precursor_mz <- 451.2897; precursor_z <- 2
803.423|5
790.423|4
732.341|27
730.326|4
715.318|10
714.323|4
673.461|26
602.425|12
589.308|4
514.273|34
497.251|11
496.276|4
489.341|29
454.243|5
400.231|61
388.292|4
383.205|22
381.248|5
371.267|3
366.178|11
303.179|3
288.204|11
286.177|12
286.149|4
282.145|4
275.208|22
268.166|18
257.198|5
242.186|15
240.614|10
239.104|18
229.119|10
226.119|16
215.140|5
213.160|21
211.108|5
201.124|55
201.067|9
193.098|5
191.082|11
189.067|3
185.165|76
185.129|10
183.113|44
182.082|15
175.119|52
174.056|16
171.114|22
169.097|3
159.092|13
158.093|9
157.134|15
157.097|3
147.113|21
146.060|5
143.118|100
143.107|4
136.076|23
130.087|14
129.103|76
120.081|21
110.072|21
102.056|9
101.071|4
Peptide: EVALTLKK (0.99)
Chemical formula: C41H76N10O12
Monoisotopic mass: 900.5644 Da
Precursor mass error: +0.5 ppm
Backbone bonds with an ion: 6 of 7
Species: Neurospora crassa
Observed mass: 900.565 Da
Residues the ladder does not order: E1-V2
Peaks accounted for: a1 = 102.056 | y1-H2O = 129.103 | y1-NH3 = 130.087 | y1 = 147.113 | a2 = 201.124 | b2-H2O = 211.108 | b2 = 229.119 | y2-H2O = 257.198 | y2 = 275.208 | b3-H2O = 282.145 | y3-NH3 = 371.267 | y3 = 388.292 | y4 = 489.341 | b5-H2O = 496.276 | y5 = 602.425 | y6 = 673.461

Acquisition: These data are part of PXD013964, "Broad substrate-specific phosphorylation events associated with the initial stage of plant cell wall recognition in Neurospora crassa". Derived from Neurospora crassa. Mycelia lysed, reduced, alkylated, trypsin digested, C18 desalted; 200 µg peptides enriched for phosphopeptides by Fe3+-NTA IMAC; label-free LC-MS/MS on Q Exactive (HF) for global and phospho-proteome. Sample conditions: strain: FGSC 2489; genotype: wild type; medium: Vogel's salts, pre-grown on 2% sucrose; treatment: cellobiose; dose: 0.5%; time: 2 minute. The enzyme used for digestion was trypsin.